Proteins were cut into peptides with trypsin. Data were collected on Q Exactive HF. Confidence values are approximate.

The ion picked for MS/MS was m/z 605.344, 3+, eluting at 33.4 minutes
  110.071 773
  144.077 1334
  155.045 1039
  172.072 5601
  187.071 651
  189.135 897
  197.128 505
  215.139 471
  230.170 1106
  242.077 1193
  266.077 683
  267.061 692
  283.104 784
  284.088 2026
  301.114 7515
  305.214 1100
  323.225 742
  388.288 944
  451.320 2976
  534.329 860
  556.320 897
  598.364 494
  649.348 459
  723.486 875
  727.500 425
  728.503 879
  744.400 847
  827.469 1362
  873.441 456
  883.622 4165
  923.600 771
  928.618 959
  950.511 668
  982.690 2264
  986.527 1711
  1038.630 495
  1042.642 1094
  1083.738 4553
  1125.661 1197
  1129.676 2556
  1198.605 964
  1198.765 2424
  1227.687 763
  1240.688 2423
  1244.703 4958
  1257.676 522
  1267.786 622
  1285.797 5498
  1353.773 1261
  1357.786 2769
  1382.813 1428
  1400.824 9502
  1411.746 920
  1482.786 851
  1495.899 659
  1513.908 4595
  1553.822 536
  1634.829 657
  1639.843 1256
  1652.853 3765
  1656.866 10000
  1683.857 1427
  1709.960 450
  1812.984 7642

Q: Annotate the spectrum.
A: a2 144.077; b2-17 155.045; b2 172.072; int GE 187.071; b3-18 283.104; b3-17 284.088; b3 301.114; cleaved tag 305.214; y1 451.320; y2 883.622; y3 982.690; y4 1083.738; y5 1198.765; y6-18 1267.786; y6 1285.797; y7-18 1382.813; y7 1400.824; y8-18 1495.899; y8 1513.908

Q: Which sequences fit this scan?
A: NGEIDSDTVK(tmtpro)K(tmtpro)
Confidence in the match: very high, 99%

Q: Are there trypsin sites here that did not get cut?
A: 1, after K10.

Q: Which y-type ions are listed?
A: y1, y2, y3, y4, y5, y6, y7 and y8.